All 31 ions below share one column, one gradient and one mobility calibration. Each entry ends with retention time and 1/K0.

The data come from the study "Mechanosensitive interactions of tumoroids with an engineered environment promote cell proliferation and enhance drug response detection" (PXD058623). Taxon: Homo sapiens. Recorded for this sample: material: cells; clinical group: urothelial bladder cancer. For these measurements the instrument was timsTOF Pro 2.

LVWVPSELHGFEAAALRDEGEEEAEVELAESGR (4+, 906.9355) RT 40.0 min; 1/K0 = 1.095
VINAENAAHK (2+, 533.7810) RT 6.4 min; 1/K0 = 0.821
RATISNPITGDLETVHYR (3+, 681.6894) RT 25.9 min; 1/K0 = 0.910
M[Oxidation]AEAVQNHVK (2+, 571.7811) RT 5.7 min; 1/K0 = 0.868
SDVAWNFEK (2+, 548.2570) RT 25.5 min; 1/K0 = 0.813
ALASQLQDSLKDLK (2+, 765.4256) RT 30.2 min; 1/K0 = 1.104
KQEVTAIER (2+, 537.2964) RT 12.6 min; 1/K0 = 0.824
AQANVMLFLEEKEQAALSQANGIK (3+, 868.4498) RT 39.0 min; 1/K0 = 1.074
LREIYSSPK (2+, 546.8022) RT 10.5 min; 1/K0 = 0.875
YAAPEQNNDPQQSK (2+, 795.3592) RT 7.8 min; 1/K0 = 0.967
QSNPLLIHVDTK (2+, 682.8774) RT 23.0 min; 1/K0 = 0.944
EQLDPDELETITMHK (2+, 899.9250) RT 30.7 min; 1/K0 = 1.076
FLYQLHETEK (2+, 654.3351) RT 19.0 min; 1/K0 = 0.943
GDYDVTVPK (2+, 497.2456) RT 16.8 min; 1/K0 = 0.809
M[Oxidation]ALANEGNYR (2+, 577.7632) RT 10.3 min; 1/K0 = 0.848
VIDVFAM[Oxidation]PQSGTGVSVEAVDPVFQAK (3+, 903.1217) RT 38.8 min; 1/K0 = 1.133
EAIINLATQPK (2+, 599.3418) RT 25.6 min; 1/K0 = 0.895
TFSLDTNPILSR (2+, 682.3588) RT 35.8 min; 1/K0 = 0.950
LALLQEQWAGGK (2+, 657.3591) RT 31.8 min; 1/K0 = 0.925
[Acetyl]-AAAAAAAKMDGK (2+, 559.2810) RT 11.6 min; 1/K0 = 0.891
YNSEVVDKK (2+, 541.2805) RT 6.6 min; 1/K0 = 0.846
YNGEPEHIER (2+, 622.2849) RT 8.3 min; 1/K0 = 0.893
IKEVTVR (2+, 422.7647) RT 7.8 min; 1/K0 = 0.764
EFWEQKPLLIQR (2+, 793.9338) RT 30.8 min; 1/K0 = 1.030
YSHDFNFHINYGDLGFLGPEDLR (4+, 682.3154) RT 38.8 min; 1/K0 = 0.924
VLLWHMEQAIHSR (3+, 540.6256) RT 27.9 min; 1/K0 = 0.814
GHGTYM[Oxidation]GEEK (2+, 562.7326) RT 4.8 min; 1/K0 = 0.828
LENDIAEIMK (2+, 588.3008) RT 29.9 min; 1/K0 = 0.913
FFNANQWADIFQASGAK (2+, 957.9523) RT 40.9 min; 1/K0 = 1.128
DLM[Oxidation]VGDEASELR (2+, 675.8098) RT 23.1 min; 1/K0 = 0.933
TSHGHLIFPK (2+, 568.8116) RT 13.0 min; 1/K0 = 0.896